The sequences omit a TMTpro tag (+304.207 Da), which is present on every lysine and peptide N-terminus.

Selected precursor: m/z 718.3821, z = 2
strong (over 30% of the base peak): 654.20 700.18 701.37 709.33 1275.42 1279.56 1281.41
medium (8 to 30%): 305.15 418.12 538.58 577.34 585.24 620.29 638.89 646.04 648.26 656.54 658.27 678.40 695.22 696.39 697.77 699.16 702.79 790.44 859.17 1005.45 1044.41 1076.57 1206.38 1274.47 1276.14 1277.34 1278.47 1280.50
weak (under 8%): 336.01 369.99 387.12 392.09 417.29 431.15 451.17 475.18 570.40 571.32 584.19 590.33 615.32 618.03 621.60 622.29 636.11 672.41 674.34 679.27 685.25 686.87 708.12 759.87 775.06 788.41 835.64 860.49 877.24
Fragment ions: {"y7": 646.04, "y9 +AA": 788.41, "y12 +GQA": 1044.41, "b1 +S": 392.09, "b3 +GQ": 577.34, "b4 +A": 648.26, "b6 +AA": 790.44, "b7 +S": 877.24, "b8 +Q": 1005.45, "b9 +A": 1076.57, "b7-17": 860.49, "a4": 620.29, "y10 or b7-18": 859.17, "parent-18^2": 709.33}
Possible identities:
- SGQAAASQAGGAR: firm
Modifications: only the fixed ones
Explained intensity: 22%
Cleavages seen: 7 of 12
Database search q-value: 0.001

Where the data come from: In terms of species, the sample is from Homo sapiens. Sample details: strain: THP-1; material: cells, anti-FLAG immunoprecipitate; treatment: anti-FLAG pull-down; mixed bait: parental, FLAG-KANSL2, FLAG-KANSL3, FLAG-KAT8. Digestion was done with trypsin. Recorded with CID fragmentation (instrument: Orbitrap Fusion Lumos). Fragment masses are of low resolution, good to about 0.5 m/z.